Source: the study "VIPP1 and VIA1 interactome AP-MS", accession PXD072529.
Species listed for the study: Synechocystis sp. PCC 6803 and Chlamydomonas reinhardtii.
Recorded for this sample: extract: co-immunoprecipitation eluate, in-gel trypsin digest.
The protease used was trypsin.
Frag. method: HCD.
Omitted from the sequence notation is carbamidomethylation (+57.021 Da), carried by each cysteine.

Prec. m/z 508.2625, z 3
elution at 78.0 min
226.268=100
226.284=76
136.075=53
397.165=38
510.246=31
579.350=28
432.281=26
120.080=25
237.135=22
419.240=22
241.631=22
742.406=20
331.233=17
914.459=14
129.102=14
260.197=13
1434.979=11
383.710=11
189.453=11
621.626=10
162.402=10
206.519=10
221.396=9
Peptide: VHCLVGDYFTALK (confident)
PTMs: only the fixed ones
Formula: C70H107N17O19S
Monoisotopic mass: 1521.7650 Da
Explained intensity: 51%
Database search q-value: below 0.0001
Measured neutral mass: 1521.766 Da
Residues whose order the peaks leave open: V1-H2, G6-D7, L12-K13
Marked peaks:
260.197  y2
331.233  y3
432.281  y4
579.350  y5
742.406  y6
914.459  y8
237.135  b2
397.165  b3
510.246  b4
129.102  y1-H2O
120.080  imm. F
136.075  imm. Y